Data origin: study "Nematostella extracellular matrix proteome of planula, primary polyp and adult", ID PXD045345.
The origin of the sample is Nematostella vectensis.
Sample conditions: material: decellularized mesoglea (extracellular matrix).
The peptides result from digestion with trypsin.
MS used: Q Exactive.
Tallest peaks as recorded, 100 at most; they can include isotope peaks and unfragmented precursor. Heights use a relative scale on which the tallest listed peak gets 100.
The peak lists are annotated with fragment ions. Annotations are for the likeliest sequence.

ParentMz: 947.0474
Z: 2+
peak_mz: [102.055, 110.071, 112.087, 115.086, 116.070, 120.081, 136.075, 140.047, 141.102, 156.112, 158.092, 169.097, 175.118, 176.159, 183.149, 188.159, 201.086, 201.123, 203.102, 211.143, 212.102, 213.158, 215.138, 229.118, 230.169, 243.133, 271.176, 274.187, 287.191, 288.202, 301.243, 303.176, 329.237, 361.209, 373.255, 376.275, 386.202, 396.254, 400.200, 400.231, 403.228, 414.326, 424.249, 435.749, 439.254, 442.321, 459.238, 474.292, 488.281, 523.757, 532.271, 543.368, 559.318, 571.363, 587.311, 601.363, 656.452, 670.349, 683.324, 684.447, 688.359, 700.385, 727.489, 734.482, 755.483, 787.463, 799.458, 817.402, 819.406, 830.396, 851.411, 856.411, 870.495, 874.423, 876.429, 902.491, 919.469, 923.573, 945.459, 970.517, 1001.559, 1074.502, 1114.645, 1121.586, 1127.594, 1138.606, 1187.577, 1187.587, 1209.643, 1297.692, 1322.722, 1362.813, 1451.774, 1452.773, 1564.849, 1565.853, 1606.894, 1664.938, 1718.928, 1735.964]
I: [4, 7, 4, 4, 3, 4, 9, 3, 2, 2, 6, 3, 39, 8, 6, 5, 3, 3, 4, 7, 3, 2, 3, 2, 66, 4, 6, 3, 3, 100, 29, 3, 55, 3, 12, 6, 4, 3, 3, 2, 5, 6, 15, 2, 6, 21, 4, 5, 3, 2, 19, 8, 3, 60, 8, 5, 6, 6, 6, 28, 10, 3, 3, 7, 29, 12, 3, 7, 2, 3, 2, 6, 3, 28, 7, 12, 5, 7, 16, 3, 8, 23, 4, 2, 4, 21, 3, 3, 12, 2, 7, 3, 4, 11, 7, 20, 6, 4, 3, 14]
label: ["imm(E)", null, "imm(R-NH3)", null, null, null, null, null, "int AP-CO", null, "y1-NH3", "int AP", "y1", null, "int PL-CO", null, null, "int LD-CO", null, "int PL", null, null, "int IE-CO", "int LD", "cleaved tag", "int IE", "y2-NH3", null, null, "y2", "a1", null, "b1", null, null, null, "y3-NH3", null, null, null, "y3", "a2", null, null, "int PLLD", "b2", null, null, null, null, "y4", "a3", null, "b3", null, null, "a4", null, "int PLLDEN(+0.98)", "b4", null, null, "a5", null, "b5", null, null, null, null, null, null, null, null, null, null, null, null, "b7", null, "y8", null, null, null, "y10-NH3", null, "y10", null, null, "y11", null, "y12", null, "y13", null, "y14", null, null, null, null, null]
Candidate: (+229.16)-VIEIAPAPLLDEN(+0.98)IR [0.99]
Chemical formula: C83[13C]4H146N19[15N]O26; Theoretical neutral mass: 1892.0822 Da; Precursor mass error: -1.0 ppm; Matched intensity: 61%; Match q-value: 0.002; Protein: Pyruvate carboxylase (NEMVEDRAFT_v1g159334, A7RIZ0); Position in protein: 234-248; Order not shown by the fragments: P6-A7, P8-D11